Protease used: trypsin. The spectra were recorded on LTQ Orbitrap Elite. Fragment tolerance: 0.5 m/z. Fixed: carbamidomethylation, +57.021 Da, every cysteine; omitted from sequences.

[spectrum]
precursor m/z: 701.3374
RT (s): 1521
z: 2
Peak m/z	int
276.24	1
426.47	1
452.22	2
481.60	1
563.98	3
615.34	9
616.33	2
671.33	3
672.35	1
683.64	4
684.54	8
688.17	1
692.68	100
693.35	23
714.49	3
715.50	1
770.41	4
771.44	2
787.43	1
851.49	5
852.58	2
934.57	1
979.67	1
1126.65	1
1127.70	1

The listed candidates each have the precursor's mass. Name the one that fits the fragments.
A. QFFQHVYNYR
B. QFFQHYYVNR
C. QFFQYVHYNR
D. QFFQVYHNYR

Pick A, QFFQHVYNYR.

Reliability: 99%
Ions assigned:
692.68 prec-H2O++
615.34 y4
851.49 y6
770.41 b6-NH3
671.33 b5-NH3
714.49 y5
563.98 y8++
616.33 y4 isotope
771.44 b6-NH3 isotope
852.58 y6 isotope
276.24 b2
715.50 y5 isotope
787.43 b6
672.35 b5-NH3 isotope